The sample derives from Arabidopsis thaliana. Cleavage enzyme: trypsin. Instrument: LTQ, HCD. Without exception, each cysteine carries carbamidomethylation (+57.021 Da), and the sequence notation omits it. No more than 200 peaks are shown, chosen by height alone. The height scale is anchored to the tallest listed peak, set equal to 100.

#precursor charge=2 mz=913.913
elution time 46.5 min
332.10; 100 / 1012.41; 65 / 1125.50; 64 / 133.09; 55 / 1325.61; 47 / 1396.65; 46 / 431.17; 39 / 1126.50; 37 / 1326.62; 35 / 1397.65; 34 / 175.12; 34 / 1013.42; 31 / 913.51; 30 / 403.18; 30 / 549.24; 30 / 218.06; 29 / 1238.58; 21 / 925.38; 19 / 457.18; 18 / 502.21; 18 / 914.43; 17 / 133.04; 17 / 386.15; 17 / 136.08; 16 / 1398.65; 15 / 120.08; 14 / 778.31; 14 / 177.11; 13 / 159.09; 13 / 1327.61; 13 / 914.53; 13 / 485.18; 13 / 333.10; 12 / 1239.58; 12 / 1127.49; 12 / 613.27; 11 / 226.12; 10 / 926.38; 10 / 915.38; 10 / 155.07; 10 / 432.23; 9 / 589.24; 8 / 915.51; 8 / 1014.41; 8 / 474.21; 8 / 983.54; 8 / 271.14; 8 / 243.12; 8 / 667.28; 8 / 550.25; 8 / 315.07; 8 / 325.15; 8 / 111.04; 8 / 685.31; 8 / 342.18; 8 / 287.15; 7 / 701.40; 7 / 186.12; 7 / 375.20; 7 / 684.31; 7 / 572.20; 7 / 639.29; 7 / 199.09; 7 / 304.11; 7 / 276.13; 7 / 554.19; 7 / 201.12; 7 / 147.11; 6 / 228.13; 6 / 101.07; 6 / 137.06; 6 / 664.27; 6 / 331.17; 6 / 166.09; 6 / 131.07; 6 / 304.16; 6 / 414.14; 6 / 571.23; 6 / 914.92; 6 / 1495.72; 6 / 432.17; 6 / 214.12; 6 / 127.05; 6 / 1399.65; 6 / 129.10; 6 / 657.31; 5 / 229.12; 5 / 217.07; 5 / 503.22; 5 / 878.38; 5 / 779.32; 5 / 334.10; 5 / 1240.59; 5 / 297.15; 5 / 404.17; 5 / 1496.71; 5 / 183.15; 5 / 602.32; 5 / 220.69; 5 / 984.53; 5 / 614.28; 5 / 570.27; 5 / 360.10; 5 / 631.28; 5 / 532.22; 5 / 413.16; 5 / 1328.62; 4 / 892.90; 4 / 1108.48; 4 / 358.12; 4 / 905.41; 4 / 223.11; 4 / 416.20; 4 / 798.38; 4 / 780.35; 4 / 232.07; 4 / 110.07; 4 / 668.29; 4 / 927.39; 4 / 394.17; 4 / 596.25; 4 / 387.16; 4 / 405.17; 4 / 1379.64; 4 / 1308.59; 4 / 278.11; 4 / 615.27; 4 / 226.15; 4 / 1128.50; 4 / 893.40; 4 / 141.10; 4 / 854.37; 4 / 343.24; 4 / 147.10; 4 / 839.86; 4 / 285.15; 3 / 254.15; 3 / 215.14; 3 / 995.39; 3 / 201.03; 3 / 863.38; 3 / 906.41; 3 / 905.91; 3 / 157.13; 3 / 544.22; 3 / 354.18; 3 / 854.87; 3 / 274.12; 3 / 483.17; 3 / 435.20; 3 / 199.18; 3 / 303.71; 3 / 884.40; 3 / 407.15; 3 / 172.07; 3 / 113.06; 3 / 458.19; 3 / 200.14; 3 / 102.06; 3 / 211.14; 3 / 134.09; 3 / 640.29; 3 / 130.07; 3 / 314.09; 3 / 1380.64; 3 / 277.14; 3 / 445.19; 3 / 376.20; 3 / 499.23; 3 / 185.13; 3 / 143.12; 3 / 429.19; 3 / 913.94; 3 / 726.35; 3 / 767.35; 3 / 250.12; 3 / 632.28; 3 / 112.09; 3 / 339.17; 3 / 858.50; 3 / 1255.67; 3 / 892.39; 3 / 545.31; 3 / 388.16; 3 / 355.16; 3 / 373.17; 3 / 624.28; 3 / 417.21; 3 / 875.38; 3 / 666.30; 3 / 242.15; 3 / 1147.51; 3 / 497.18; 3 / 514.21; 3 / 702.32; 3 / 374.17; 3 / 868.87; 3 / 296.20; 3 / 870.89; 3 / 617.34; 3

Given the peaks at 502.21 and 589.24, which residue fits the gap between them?
Gap of 87.03 observed, consistent with residue mass 87.03 for serine (S).

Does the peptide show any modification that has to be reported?
Nope.

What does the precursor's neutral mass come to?
Result 1825.811 Da; calc: (m/z − 1.00728) × 2.

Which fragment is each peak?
[(175.12, "y1"), (304.16, "y2"), (435.20, "y3"), (549.24, "y4"), (664.27, "y5"), (778.31, "y6"), (925.38, "y7"), (1012.41, "y8"), (1125.50, "y9"), (1238.58, "y10"), (1325.61, "y11"), (1396.65, "y12"), (1495.72, "y13"), (218.06, "b2"), (332.10, "b3"), (431.17, "b4"), (502.21, "b5"), (589.24, "b6"), (702.32, "b7"), (532.22, "y4-NH3"), (995.39, "y8-NH3"), (1108.48, "y9-NH3"), (1308.59, "y11-NH3"), (314.09, "b3-H2O"), (315.07, "b3-NH3"), (413.16, "b4-H2O"), (414.14, "b4-NH3"), (485.18, "b5-NH3"), (571.23, "b6-H2O"), (684.31, "b7-H2O"), (798.38, "b8-NH3"), (133.04, "a1"), (304.11, "a3"), (474.21, "a5"), (172.07, "int(GN)"), (186.12, "int(NV-CO)"), (201.12, "int(SI)"), (214.12, "int(NV)"), (271.14, "int(GNV)"), (285.15, "int(NVA)"), (342.18, "int(GNVA)"), (102.06, "Imm-E"), (112.09, "Imm-R-NH3"), (120.08, "Imm-F"), (333.10, "b3 13C"), (432.17, "b4 13C"), (550.25, "y4 13C"), (779.32, "y6 13C"), (926.38, "y7 13C"), (927.39, "y7 13C2"), (1013.42, "y8 13C"), (1014.41, "y8 13C2"), (1126.50, "y9 13C"), (1239.58, "y10 13C"), (1240.59, "y10 13C2"), (1326.62, "y11 13C"), (1327.61, "y11 13C2"), (1328.62, "y11 13C3"), (1397.65, "y12 13C"), (1398.65, "y12 13C2"), (1399.65, "y12 13C3"), (1496.71, "y13 13C")]

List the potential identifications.
CGNVASILSFNDNMER
Match probability: 99%

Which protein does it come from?
Phytochrome-associated serine/threonine-protein phosphatase 1 (FYPP1, Q9SX52), residues 263 to 278; the same sequence is also encoded elsewhere (other genes: 1).